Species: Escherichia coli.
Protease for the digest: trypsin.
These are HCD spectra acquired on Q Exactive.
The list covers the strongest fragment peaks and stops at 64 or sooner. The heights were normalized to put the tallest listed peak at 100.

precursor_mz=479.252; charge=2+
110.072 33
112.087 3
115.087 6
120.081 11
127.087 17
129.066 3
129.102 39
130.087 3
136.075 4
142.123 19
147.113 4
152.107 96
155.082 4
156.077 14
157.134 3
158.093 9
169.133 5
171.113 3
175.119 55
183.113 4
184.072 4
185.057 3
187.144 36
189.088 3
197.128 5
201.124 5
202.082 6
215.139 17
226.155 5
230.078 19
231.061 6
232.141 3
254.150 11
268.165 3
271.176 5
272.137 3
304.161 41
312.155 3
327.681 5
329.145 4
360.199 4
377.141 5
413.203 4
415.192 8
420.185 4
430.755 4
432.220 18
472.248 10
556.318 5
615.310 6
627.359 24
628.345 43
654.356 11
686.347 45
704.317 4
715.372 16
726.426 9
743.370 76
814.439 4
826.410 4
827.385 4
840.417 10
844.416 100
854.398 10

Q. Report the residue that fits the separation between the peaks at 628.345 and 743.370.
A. A gap of 115.025 fits aspartate (D), residue mass 115.027.

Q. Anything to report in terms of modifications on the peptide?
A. Yes. To be listed: crotonylation on K4.

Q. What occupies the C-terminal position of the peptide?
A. Arginine (R).

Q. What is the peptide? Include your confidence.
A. ITDK(+68.03)QER
ID confidence: very strong
Also possible: none found

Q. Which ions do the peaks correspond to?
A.
844.416,y6
743.370,y5
175.119,y1
628.345,y4
304.161,y2
187.144,a2
432.220,y3
215.139,b2
158.093,y1-NH3
415.192,y3-NH3
197.128,b2-H2O
327.681,b5 2+
413.203,int TDK(+68.03)
826.410,y6-H2O
827.385,y6-NH3
312.155,b3-H2O
112.087,R-NH3 immonium